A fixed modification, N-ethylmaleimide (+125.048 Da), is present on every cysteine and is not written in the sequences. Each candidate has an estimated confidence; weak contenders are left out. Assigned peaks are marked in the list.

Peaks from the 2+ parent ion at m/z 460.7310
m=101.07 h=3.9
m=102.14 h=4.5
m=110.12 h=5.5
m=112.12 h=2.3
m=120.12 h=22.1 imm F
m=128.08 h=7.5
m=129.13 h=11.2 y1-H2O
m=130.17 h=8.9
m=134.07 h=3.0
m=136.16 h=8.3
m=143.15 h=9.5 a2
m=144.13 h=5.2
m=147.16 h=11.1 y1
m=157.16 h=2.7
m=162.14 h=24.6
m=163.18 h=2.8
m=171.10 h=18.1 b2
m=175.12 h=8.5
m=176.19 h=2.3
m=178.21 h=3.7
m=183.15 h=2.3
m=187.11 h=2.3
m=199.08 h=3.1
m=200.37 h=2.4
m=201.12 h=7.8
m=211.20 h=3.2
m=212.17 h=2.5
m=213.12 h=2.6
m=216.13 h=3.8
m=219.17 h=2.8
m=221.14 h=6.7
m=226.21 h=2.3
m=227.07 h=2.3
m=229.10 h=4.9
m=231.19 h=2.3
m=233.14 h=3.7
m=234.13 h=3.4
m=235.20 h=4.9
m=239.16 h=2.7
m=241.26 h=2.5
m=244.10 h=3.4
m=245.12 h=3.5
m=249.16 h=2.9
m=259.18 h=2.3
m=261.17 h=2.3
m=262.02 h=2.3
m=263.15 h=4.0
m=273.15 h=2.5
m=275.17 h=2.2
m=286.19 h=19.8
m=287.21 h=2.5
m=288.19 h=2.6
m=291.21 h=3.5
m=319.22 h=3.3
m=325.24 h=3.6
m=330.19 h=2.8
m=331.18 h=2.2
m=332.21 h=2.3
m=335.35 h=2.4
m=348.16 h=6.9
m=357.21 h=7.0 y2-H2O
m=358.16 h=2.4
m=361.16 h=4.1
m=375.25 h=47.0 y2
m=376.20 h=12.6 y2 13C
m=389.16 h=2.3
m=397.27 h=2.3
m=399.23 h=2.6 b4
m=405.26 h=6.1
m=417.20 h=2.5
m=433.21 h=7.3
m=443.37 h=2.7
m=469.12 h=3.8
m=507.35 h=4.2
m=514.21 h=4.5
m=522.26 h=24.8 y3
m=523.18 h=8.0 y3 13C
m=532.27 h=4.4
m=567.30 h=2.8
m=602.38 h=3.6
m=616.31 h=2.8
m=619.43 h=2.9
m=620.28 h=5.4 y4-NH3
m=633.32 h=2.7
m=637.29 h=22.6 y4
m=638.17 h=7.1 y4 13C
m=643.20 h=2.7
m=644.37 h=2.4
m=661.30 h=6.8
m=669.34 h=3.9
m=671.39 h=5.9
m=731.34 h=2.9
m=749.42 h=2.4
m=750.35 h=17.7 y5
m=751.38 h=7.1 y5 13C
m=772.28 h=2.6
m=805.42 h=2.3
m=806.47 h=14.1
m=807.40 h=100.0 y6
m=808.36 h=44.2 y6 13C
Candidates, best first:
1. IGLDFCK (0.99)
Molecular formula: C42H65N9O12S; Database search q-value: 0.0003; Neutral mass: 919.447 Da

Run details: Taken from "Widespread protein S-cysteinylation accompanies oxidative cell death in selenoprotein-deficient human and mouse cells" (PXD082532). Organisms in this study: Homo sapiens and Mus musculus. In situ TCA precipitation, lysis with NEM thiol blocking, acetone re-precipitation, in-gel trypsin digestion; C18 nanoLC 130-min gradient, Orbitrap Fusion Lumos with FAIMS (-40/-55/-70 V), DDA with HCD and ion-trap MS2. Sample conditions: extract: in-gel tryptic digest. Enzymatic digestion was performed using trypsin. MS instrument: Orbitrap Fusion Lumos | fragmentation: HCD. Low-resolution MS/MS; allow 0.5 m/z on fragment masses.